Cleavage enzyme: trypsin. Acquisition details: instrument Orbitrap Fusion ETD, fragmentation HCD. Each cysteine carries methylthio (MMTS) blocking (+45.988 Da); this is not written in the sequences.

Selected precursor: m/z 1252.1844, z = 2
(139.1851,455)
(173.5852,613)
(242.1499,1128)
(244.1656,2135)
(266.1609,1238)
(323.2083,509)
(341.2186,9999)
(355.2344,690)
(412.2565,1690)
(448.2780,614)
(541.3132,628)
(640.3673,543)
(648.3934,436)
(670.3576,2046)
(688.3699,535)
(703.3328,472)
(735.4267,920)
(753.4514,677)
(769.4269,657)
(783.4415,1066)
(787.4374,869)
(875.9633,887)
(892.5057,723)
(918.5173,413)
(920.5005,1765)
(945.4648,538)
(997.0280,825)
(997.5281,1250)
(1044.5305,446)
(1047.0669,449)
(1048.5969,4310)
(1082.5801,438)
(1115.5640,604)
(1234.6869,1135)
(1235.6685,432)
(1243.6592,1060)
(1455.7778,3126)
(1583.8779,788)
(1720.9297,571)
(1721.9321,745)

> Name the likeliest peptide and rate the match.
#1 AAVLWELHKPFTIEDIEVAPPK: 0.99

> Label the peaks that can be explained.
b3 242.1499, y2 244.1656, int HK 266.1609, y3-H2O 323.2083, y3 341.2186, b4 355.2344, y4 412.2565, b5 541.3132, y6 640.3673, b6 670.3576, int PFTIED 703.3328, y7 753.4514, b7 783.4415, b15++ 875.9633, a8 892.5057, b8 920.5005, b17++ 997.0280, y9 997.5281, b9 1048.5969, y13 1455.7778, y14 1583.8779, y15 1720.9297, y15 isotope 1721.9321